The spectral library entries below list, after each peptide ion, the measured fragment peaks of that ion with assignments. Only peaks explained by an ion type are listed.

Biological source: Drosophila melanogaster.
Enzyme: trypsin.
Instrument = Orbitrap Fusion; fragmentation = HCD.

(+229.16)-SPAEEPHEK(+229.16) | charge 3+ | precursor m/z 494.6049
Mz 110.071 i 752 annotation imm H, Mz 230.170 i 627 annotation whole tag, Mz 235.119 i 276 annotation int(PH), Mz 317.202 i 288 annotation b_1, Mz 321.692 i 412 annotation y_3²⁺
Mz 376.275 i 435 annotation y_1, Mz 485.291 i 429 annotation b_3, Mz 505.316 i 1000 annotation y_2, Mz 614.335 i 743 annotation b_4, Mz 715.382 i 535 annotation a_5
Mz 743.377 i 604 annotation b_5
Match probability: 0.99

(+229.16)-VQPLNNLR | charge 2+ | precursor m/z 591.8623
Mz 112.087 i 46 annotation imm R-NH3, Mz 158.092 i 85 annotation y_1-NH3, Mz 175.119 i 308 annotation y_1, Mz 230.169 i 1000 annotation whole tag, Mz 271.176 i 38 annotation y_2-NH3
Mz 288.202 i 36 annotation y_2, Mz 301.243 i 148 annotation a_1, Mz 325.187 i 44 annotation int(PLN), Mz 329.238 i 221 annotation b_1, Mz 385.219 i 35 annotation y_3-NH3
Mz 402.246 i 33 annotation y_3, Mz 429.302 i 41 annotation a_2, Mz 439.228 i 46 annotation int(PLNN), Mz 457.296 i 384 annotation b_2, Mz 499.262 i 30 annotation y_4-NH3
Mz 552.313 i 33 annotation int(PLNNL), Mz 554.349 i 30 annotation b_3, Mz 639.438 i 30 annotation a_4, Mz 667.433 i 85 annotation b_4, Mz 709.398 i 66 annotation y_6-NH3
Mz 726.424 i 208 annotation y_6, Mz 781.475 i 82 annotation b_5, Mz 837.456 i 57 annotation y_7-NH3, Mz 854.483 i 124 annotation y_7, Mz 867.525 i 31 annotation a_6
Mz 895.520 i 110 annotation b_6
Match probability: 0.99